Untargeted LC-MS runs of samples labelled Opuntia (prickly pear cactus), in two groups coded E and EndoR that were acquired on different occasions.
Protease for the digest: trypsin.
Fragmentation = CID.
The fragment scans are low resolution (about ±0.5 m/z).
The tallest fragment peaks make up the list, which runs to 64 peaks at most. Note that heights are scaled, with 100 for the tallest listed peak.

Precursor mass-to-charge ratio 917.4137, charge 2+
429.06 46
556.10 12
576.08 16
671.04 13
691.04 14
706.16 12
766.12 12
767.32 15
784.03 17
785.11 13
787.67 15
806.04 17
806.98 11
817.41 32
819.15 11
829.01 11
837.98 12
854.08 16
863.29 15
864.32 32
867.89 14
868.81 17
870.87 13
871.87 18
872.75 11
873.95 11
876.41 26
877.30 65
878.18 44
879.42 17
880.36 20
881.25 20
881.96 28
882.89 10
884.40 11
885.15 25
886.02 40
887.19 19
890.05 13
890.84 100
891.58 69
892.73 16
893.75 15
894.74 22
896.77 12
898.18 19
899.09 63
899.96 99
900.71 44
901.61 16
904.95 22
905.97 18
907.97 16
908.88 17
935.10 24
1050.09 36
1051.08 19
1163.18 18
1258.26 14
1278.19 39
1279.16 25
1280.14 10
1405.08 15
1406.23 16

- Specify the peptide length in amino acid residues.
  16 residues long.

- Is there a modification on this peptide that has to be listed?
  Yes, the peptide has oxidation on M12.

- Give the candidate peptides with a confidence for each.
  {"SLNQLDLDEDDM[+15.9949]PQGK": "99%"}

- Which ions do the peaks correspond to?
  y4 429.06
y5 576.08
y6 691.04
y7 806.04
y8 935.10
y9 1050.09
y10 1163.18
y11 1278.19
y14(2+) 817.41
b5 556.10
b6 671.04
b7 784.03
b8 899.09
b11 1258.26
b7-18 766.12
b8-18 881.25
y7 M+1 806.98
y9 M+1 1051.08
y11 M+1 1279.16

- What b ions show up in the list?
  b5, b6, b7, b8 and b11.

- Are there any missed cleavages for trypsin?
  No missed cleavages.

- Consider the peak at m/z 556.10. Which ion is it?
  What appears at m/z 556.10 is b5, namely the first 5 residues (SLNQL), charge 1+.